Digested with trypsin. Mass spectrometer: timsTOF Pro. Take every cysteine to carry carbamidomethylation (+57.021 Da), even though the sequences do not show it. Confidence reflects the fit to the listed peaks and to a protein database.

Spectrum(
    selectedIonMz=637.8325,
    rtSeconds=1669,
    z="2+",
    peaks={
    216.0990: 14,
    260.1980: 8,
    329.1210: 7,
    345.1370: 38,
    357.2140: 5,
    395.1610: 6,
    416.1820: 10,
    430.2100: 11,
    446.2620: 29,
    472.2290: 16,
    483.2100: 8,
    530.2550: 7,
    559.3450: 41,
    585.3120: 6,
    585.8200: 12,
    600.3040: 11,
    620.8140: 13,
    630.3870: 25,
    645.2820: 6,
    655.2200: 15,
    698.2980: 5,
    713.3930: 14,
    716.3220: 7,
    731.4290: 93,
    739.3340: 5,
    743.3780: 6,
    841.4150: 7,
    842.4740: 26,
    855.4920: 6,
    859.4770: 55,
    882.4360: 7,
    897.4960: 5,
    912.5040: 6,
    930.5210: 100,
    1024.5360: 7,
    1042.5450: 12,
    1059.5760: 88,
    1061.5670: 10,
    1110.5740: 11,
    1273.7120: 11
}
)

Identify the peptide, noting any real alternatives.
SQEAQTALADLK, 0.99

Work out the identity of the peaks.
930.5210 y9 | 731.4290 y7 | 1059.5760 y10 | 859.4770 y8 | 559.3450 y5 | 345.1370 b3 | 446.2620 y4 | 842.4740 y8-NH3 | 630.3870 y6 | 216.0990 b2 | 1042.5450 y10-NH3 | 416.1820 b4 | 260.1980 y2 | 716.3220 b7 | 882.4360 b9-H2O | 585.3120 y11-H2O++ | 912.5040 y9-H2O | 645.2820 b6 | 357.2140 y3-H2O | 698.2980 b7-H2O

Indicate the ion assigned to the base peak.
m/z 930.5210 is identified as y9, representing the last 9 residues (AQTALADLK), charge 1+.

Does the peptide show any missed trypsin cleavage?
Missed sites: 0.